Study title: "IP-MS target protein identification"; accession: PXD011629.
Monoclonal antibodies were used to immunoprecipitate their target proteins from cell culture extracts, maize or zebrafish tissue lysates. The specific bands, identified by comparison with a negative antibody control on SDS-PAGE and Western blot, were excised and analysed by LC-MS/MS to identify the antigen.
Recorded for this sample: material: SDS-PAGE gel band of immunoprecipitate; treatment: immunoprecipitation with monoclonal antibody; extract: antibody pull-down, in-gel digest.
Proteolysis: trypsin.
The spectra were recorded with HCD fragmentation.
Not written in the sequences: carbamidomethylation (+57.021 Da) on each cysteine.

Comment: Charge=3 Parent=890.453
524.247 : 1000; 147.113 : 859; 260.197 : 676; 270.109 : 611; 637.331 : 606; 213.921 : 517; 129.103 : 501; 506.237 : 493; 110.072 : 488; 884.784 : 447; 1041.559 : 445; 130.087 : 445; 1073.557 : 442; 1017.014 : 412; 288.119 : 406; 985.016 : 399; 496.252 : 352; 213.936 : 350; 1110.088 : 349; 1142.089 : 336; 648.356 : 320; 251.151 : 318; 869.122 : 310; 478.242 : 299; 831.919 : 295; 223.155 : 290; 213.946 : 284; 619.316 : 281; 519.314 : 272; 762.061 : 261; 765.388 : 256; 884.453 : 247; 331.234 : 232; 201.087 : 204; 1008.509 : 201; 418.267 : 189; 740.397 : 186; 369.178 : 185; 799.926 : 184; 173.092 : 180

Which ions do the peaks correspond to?
524.247: b5
147.113: y1
260.197: y2
270.109: b3-H2O
637.331: b6
129.103: y1-H2O
506.237: b5-H2O
110.072: imm. H
884.784: prec-NH3³⁺
1041.559: y19-CH4SO²⁺
130.087: y1-NH3
1073.557: y19²⁺
1017.014: y18²⁺
288.119: b3
985.016: y18-CH4SO²⁺
496.252: a5
1110.088: y20-CH4SO²⁺
1142.089: y20²⁺
648.356: y6
251.151: internal HI
869.122: prec-CH4SO³⁺
831.919: y15²⁺
223.155: internal HI-CO
619.316: b6-H2O
519.314: y5
765.388: b7
884.453: prec-H2O³⁺
331.234: y3
201.087: b2
1008.509: y18-NH3²⁺
418.267: y4
369.178: b4-H2O
799.926: y15-CH4SO²⁺
173.092: a2

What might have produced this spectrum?
EASVHIQLEGRPSILEM(ox)DETSALK
Probability correct: 99%

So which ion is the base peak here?
mz=524.247; ion=b5; description=the first 5 residues (EASVH), charge 1+